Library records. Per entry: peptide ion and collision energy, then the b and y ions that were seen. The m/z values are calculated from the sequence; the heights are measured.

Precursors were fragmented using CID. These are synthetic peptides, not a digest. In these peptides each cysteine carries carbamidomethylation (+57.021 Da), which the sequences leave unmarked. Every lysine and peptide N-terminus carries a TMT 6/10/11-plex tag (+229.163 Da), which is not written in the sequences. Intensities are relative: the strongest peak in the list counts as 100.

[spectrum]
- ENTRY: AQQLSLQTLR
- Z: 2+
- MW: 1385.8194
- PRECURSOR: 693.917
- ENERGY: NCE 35
288.203 [7] y2
301.207 [33] b1
315.700 [1] y5^2
389.251 [9] y3
415.758 [1] y7^2
429.266 [37] b2
517.309 [13] y4
543.817 [2] y9^2
557.324 [60] b3
630.393 [21] y5
670.409 [66] b4
717.425 [48] y6
757.441 [100] b5
830.509 [48] y7
870.525 [47] b6
958.568 [50] y8
998.583 [49] b7
1086.627 [53] y9
1099.631 [31] b8
1212.715 [28] b9

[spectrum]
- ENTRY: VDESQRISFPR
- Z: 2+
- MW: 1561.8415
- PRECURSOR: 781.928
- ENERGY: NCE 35
272.172 [9] y2
329.239 [18] b1
419.240 [6] y3
444.266 [91] b2
472.754 [6] b6^2
495.778 [21] y8^2
506.272 [18] y4
529.296 [6] b7^2
560.299 [100] y9^2
573.308 [36] b3
617.812 [18] y10^2
619.356 [30] y5
646.346 [18] b9^2
660.340 [12] b4
694.872 [64] b10^2
775.457 [6] y6
788.399 [6] b5
903.516 [6] y7
944.500 [15] b6
990.548 [33] y8
1057.584 [9] b7
1119.591 [55] y9
1144.616 [6] b8
1234.617 [3] y10
1291.684 [15] b9
1388.737 [18] b10

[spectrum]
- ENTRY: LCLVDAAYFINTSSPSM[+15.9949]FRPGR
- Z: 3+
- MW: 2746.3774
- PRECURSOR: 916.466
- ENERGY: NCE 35
830.464 [100] b5
888.430 [75] y15^2
901.501 [50] b6
959.467 [75] y17^2
972.539 [50] b7
1135.602 [50] b8
1203.073 [25] y21^2
1210.103 [25] b19^2

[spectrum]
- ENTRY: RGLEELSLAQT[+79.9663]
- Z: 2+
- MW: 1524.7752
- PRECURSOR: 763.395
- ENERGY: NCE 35
328.090 [2] y2
386.271 [2] b1
399.128 [3] y3
407.735 [2] b5^2
443.293 [3] b2
464.277 [2] b6^2
507.793 [6] b7^2
512.212 [3] y4
556.377 [3] b3
564.335 [13] b8^2
599.244 [3] y5
599.853 [25] b9^2
663.883 [100] b10^2
685.419 [11] b4
712.328 [20] y6
814.462 [12] b5
841.370 [3] y7
927.546 [10] b6
970.413 [3] y8
1014.578 [6] b7
1127.662 [7] b8
1140.518 [1] y10
1198.699 [12] b9

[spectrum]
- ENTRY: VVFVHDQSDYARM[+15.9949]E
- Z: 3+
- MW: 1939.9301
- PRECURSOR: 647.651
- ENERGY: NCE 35
329.239 [7] b1
406.255 [36] b5^2
428.307 [21] b2
451.197 [7] y3
463.768 [57] b6^2
522.234 [29] y4
527.798 [57] b7^2
565.725 [79] y9^2
571.314 [50] b8^2
575.375 [57] b3
628.827 [71] b9^2
634.254 [36] y10^2
674.444 [100] b4
685.297 [43] y5
710.359 [29] b10^2
745.878 [14] b11^2
800.324 [21] y6
811.503 [29] b5
823.928 [29] b12^2
887.356 [36] y7
897.446 [14] b13^2
1015.415 [21] y8
1130.442 [29] y9

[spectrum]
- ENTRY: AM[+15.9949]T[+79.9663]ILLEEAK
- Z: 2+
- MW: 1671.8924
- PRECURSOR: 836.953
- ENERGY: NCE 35
301.207 [6] b1
376.276 [18] y1
409.745 [1] y5^2
447.313 [11] y2
448.243 [5] b2
466.287 [3] y6^2
576.355 [13] y3
686.853 [3] y9^2
705.398 [19] y4
742.341 [100] b4
818.482 [35] y5
855.425 [8] b5
931.566 [27] y6
968.509 [7] b6
1044.650 [41] y7
1097.552 [6] b7
1226.594 [5] b8
1297.631 [4] b9
1372.700 [1] y9

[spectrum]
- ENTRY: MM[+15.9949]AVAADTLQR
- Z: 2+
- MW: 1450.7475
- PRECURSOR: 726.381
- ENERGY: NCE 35
361.211 [8] b1
416.262 [2] y3
508.246 [4] b2
517.309 [100] y4
579.283 [3] b3
632.336 [4] y5
678.352 [9] b4
703.373 [10] y6
749.389 [7] b5
774.410 [10] y7
820.426 [4] b6
873.479 [6] y8
935.453 [62] b7
944.516 [7] y9
1036.500 [3] b8
1091.551 [6] y10
1149.585 [3] b9
1277.643 [6] b10